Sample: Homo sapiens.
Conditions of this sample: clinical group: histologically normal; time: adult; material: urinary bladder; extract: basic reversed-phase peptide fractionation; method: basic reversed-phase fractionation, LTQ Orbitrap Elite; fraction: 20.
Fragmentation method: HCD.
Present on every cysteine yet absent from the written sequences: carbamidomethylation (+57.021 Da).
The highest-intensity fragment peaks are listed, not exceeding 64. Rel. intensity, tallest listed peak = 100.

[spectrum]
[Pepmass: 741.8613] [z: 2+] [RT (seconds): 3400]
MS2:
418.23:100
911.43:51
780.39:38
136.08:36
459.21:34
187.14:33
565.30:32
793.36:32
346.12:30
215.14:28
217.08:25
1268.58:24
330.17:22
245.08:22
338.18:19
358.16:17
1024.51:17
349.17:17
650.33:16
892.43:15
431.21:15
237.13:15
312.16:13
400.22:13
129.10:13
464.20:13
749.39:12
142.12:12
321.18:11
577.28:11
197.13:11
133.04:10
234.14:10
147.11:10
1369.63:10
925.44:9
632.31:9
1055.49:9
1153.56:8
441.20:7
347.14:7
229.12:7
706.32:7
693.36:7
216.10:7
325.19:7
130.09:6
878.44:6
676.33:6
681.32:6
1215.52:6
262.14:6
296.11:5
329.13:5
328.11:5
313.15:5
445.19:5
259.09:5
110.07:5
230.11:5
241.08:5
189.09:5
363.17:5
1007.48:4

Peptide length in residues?
The peptide is 13 residues long.

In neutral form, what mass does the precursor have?
Neutral mass = 2 × (m/z − 1.00728) = 1481.708 Da.

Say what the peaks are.
129.10 -> y1-18; 130.09 -> y1-17; 147.11 -> y1; 187.14 -> a2; 189.09 -> internal TD-28; 197.13 -> b2-18; 215.14 -> b2; 216.10 -> internal SQ; 217.08 -> internal TD; 234.14 -> y2; 245.08 -> internal DE; 312.16 -> b3-18; 321.18 -> y3; 328.11 -> internal TDE-18; 329.13 -> internal MSQ-18; 330.17 -> b3; 346.12 -> internal TDE; 347.14 -> internal MSQ; 358.16 -> internal DEI; 363.17 -> internal SQF; 400.22 -> y4-18; 418.23 -> y4; 431.21 -> a4; 441.20 -> b4-18; 459.21 -> b4; 565.30 -> y5; 577.28 -> y10^2; 676.33 -> y6-17; 693.36 -> y6; 780.39 -> y7; 911.43 -> y8; 1007.48 -> y9-17; 1024.51 -> y9; 1153.56 -> y10; 1268.58 -> y11; 1369.63 -> y12

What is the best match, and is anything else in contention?
#1 ITDEIMSQFPSSK, 99%

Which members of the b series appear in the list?
b2, b3 and b4.

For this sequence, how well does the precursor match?
Since the calculated m/z is 741.8609, the error works out to +0.6 ppm.

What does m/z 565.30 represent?
The annotation at m/z 565.30 is y5, which stands for the last 5 residues (FPSSK), charge 1+.